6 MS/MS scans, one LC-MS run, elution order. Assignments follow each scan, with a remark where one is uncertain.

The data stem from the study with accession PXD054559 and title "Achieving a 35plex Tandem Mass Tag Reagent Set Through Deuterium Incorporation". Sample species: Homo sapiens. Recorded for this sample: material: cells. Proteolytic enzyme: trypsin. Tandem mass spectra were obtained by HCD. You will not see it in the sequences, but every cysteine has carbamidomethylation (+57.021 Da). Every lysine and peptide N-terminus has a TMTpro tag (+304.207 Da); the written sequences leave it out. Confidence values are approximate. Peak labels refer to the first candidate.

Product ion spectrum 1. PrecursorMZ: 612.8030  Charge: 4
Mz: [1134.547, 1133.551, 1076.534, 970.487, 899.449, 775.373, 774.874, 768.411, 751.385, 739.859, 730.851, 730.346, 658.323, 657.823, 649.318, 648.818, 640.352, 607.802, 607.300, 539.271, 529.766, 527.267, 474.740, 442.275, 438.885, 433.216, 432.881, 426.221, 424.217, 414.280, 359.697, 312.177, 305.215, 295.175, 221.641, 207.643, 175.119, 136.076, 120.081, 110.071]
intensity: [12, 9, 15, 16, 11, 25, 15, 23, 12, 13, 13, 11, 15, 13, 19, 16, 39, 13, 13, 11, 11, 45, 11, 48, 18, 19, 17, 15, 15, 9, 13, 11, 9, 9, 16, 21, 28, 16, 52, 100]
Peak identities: 110.071 imm. H, 120.081 imm. F, 442.275 b1, 527.267 y4, 640.352 y5, 175.119 y1, 775.373 b10++ isotope, 768.411 y6, 649.318 b8-H2O++ isotope, 438.885 b8+++, 221.641 b1++, 970.487 y8, 648.818 b8-H2O++, 136.076 imm. Y, 424.217 b4++, 774.874 b10++, 658.323 b8++ isotope, 1076.534 b6, 426.221 y3, 359.697 b3++, 730.851 b9-H2O++ isotope, 657.823 b8++, 607.802 b7++ isotope, 607.300 b7++, 751.385 y6-NH3, 1134.547 y9 isotope, 474.740 b5++, 899.449 y7, 730.346 b9-H2O++, 529.766 b6-H2O++, 312.177 y2, 1133.551 y9, 295.175 b2++, 414.280 a1, 305.215 whole tag
Peptide call: HFEETQHTYAMQLTNHR picked at isotope +1 0.99
Measured neutral mass: 2447.183 Da (M+1 peak)

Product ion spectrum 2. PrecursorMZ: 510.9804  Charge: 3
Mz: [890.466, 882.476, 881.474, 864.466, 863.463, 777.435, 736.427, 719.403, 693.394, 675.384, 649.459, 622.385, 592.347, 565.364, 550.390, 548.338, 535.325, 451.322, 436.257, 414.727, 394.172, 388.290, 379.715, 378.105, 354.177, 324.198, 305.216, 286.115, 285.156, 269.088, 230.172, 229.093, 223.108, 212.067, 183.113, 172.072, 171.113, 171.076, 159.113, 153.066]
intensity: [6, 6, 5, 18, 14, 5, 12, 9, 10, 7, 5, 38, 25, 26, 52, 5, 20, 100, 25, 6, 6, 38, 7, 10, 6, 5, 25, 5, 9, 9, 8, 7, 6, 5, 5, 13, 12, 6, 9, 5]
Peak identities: 451.322 y1, 550.390 y2, 436.257 b1, 305.216 whole tag, 592.347 b3, 535.325 b2, 864.466 b6-H2O isotope, 863.463 b6-H2O, 693.394 b4, 675.384 b4-H2O, 882.476 b6 isotope, 649.459 y3, 881.474 b6
Peptide call: MVGTTSVVK picked at isotope +1 0.99
Measured neutral mass: 1529.919 Da (M+1 peak)

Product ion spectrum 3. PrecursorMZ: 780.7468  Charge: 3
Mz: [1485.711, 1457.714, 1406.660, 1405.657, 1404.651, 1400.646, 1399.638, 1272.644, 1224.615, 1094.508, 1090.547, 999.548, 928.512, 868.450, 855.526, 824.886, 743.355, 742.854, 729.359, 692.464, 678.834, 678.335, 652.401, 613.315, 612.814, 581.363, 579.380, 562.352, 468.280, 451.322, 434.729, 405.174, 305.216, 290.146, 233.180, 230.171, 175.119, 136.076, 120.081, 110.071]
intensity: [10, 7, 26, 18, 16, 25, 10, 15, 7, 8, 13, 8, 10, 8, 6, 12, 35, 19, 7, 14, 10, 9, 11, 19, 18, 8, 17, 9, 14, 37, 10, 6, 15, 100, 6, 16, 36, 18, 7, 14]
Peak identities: 451.322 y1, 743.355 b9++ isotope, 613.315 b7++ isotope, 742.854 b9++, 136.076 imm. Y, 612.814 b7++, 579.380 y2, 305.216 whole tag, 692.464 y3, 678.834 b8++ isotope, 434.729 b4++, 678.335 b8++, 868.450 b4, 1224.615 b7, 855.526 y4
Peptide call: ERYDNLEMEYLQK picked at isotope +1 0.99
Measured neutral mass: 2339.219 Da (M+1 peak)

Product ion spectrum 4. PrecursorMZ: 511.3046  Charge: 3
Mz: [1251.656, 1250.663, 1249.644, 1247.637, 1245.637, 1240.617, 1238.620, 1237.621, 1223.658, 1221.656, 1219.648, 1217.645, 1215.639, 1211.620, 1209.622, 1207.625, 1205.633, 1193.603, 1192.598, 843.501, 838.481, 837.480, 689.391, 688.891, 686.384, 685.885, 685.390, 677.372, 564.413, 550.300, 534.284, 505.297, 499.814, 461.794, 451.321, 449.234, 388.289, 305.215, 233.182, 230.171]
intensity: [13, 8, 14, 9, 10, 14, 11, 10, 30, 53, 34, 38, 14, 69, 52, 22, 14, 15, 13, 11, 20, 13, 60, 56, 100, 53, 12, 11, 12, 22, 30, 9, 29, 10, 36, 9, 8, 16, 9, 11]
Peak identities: none
Peptide call: unidentified
Measured neutral mass: 1530.892 Da

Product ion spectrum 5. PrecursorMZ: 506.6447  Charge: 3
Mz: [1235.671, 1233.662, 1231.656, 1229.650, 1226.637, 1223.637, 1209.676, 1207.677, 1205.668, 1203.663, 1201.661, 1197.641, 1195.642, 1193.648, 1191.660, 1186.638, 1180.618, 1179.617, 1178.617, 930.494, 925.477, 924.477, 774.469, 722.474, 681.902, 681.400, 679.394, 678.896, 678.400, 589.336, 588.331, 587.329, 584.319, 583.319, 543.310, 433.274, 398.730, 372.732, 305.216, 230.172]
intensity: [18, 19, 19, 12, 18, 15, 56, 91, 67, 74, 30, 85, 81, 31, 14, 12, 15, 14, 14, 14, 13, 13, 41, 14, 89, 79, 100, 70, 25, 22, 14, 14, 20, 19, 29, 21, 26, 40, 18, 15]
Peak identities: none
Peptide call: not identified
Measured neutral mass: 1516.912 Da

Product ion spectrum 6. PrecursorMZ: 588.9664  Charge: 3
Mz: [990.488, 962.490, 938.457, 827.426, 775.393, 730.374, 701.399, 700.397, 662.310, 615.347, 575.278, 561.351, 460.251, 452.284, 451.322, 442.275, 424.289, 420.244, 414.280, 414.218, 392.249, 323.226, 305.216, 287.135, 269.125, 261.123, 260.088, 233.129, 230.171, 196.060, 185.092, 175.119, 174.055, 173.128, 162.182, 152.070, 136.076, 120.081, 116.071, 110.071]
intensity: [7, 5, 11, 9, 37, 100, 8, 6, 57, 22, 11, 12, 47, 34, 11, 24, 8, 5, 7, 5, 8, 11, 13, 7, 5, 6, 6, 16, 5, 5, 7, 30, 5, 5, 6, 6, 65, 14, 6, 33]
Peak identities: 730.374 b3, 136.076 imm. Y, 662.310 y6, 460.251 y4, 775.393 y7, 452.284 b1, 175.119 y1, 615.347 b2, 233.129 int PY-CO, 120.081 imm. F, 305.216 whole tag, 575.278 y5, 938.457 y8, 827.426 b4, 424.289 a1, 287.135 y2-NH3, 990.488 b5, 261.123 int PY, 260.088 int SDG, 962.490 a5
Peptide call: FYDPYLSDGVER 0.99
Measured neutral mass: 1763.877 Da